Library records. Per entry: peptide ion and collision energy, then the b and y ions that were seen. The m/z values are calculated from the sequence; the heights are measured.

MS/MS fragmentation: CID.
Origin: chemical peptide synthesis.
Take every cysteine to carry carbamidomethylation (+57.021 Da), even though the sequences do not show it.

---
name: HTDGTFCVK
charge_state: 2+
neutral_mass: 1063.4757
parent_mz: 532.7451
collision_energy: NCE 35
msms:
  - [239.114, 340, "b(2)"]
  - [246.181, 40, "y(2)"]
  - [330.143, 20, "b(6)^2"]
  - [354.141, 110, "b(3)"]
  - [406.212, 60, "y(3)"]
  - [410.158, 20, "b(7)^2"]
  - [413.692, 10, "y(7)^2"]
  - [512.210, 40, "b(5)"]
  - [553.280, 60, "y(4)"]
  - [654.328, 10, "y(5)"]
  - [659.278, 50, "b(6)"]
  - [711.349, 300, "y(6)"]
  - [819.309, 80, "b(7)"]
  - [826.376, 999, "y(7)"]
  - [918.377, 210, "b(8)"]
  - [927.424, 669, "y(8)"]

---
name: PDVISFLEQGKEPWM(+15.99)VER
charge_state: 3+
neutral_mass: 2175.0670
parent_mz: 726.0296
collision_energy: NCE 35
msms:
  - [213.087, 60, "b(2)"]
  - [304.162, 10, "y(2)"]
  - [312.155, 170, "b(3)"]
  - [403.230, 10, "y(3)"]
  - [417.202, 60, "y(6)^2"]
  - [425.239, 70, "b(4)"]
  - [512.271, 30, "b(5)"]
  - [545.771, 10, "y(8)^2"]
  - [550.265, 20, "y(4)"]
  - [574.282, 60, "y(9)^2"]
  - [638.311, 60, "y(10)^2"]
  - [659.340, 40, "b(6)"]
  - [672.346, 120, "b(12)^2"]
  - [702.832, 110, "y(11)^2"]
  - [736.345, 10, "y(5)"]
  - [759.375, 140, "y(12)^2"]
  - [772.424, 30, "b(7)"]
  - [813.912, 10, "b(14)^2"]
  - [832.909, 120, "y(13)^2"]
  - [833.397, 360, "y(6)"]
  - [876.425, 999, "y(14)^2"]
  - [887.429, 10, "b(15)^2"]
  - [901.467, 110, "b(8)"]
  - [932.967, 589, "y(15)^2"]
  - [962.440, 70, "y(7)"]
  - [982.501, 470, "y(16)^2"]
  - [1001.485, 10, "b(17)^2"]
  - [1029.525, 20, "b(9)"]
  - [1040.014, 270, "y(17)^2"]
  - [1086.547, 10, "b(10)"]
  - [1147.556, 20, "y(9)"]
  - [1214.642, 20, "b(11)"]
  - [1343.684, 30, "b(12)"]

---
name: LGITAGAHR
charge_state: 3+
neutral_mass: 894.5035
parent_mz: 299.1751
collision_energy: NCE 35
msms:
  - [171.113, 120, "b(2)"]
  - [175.119, 10, "y(1)"]
  - [220.622, 90, "y(4)^2"]
  - [256.140, 50, "y(5)^2"]
  - [284.197, 30, "b(3)"]
  - [306.664, 110, "y(6)^2"]
  - [312.178, 20, "y(2)"]
  - [363.206, 460, "y(7)^2"]
  - [383.215, 30, "y(3)"]
  - [391.717, 999, "y(8)^2"]
  - [440.236, 60, "y(4)"]
  - [511.274, 30, "y(5)"]

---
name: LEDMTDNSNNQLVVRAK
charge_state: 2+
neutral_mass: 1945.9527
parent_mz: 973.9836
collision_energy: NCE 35
msms:
  - [358.161, 170, "b(3)"]
  - [374.251, 250, "y(3)"]
  - [464.290, 10, "y(8)^2"]
  - [473.319, 440, "y(4)"]
  - [489.201, 20, "b(4)"]
  - [564.828, 10, "y(10)^2"]
  - [572.388, 460, "y(5)"]
  - [590.249, 40, "b(5)"]
  - [621.849, 220, "y(11)^2"]
  - [679.363, 100, "y(12)^2"]
  - [685.472, 300, "y(6)"]
  - [705.276, 220, "b(6)"]
  - [729.887, 260, "y(13)^2"]
  - [795.407, 569, "y(14)^2"]
  - [813.531, 170, "y(7)"]
  - [819.319, 70, "b(7)"]
  - [852.920, 839, "y(15)^2"]
  - [865.412, 70, "b(15)^2"]
  - [900.931, 90, "b(16)^2"]
  - [906.351, 50, "b(8)"]
  - [917.442, 140, "y(16)^2"]
  - [927.573, 180, "y(8)"]
  - [1020.394, 40, "b(9)"]
  - [1041.616, 260, "y(9)"]
  - [1128.648, 280, "y(10)"]
  - [1134.437, 50, "b(10)"]
  - [1242.691, 999, "y(11)"]
  - [1262.495, 60, "b(11)"]
  - [1357.718, 290, "y(12)"]
  - [1375.579, 80, "b(12)"]
  - [1458.766, 190, "y(13)"]
  - [1474.648, 70, "b(13)"]
  - [1573.716, 70, "b(14)"]
  - [1589.806, 20, "y(14)"]
  - [1704.833, 20, "y(15)"]
  - [1729.817, 30, "b(15)"]
  - [1800.854, 30, "b(16)"]

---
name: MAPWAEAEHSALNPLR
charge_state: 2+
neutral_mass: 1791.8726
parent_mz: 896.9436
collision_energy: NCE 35
msms:
  - [385.256, 50, "y(3)"]
  - [486.217, 10, "b(4)"]
  - [499.299, 60, "y(4)"]
  - [555.737, 20, "b(10)^2"]
  - [557.254, 20, "b(5)"]
  - [612.383, 40, "y(5)"]
  - [654.339, 30, "y(12)^2"]
  - [683.420, 70, "y(6)"]
  - [686.297, 30, "b(6)"]
  - [747.378, 20, "y(13)^2"]
  - [757.334, 30, "b(7)"]
  - [770.452, 150, "y(7)"]
  - [795.905, 999, "y(14)^2"]
  - [809.888, 10, "b(15)^2"]
  - [831.423, 50, "y(15)^2"]
  - [886.376, 30, "b(8)"]
  - [907.511, 180, "y(8)"]
  - [1023.435, 80, "b(9)"]
  - [1036.553, 110, "y(9)"]
  - [1107.591, 150, "y(10)"]
  - [1110.467, 50, "b(10)"]
  - [1181.504, 30, "b(11)"]
  - [1236.633, 110, "y(11)"]
  - [1294.589, 60, "b(12)"]
  - [1307.670, 90, "y(12)"]
  - [1408.631, 90, "b(13)"]
  - [1493.750, 20, "y(13)"]
  - [1590.802, 20, "y(14)"]
  - [1618.768, 20, "b(15)"]

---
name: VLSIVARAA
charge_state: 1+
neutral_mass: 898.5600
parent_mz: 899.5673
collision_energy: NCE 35
msms:
  - [300.192, 100, "b(3)"]
  - [317.193, 20, "y(3)"]
  - [388.230, 30, "y(4)"]
  - [413.276, 70, "b(4)"]
  - [487.299, 30, "y(5)"]
  - [512.344, 60, "b(5)"]
  - [583.381, 50, "b(6)"]
  - [600.383, 60, "y(6)"]
  - [687.415, 70, "y(7)"]
  - [739.482, 999, "b(7)"]
  - [800.499, 20, "y(8)"]
  - [810.520, 370, "b(8)"]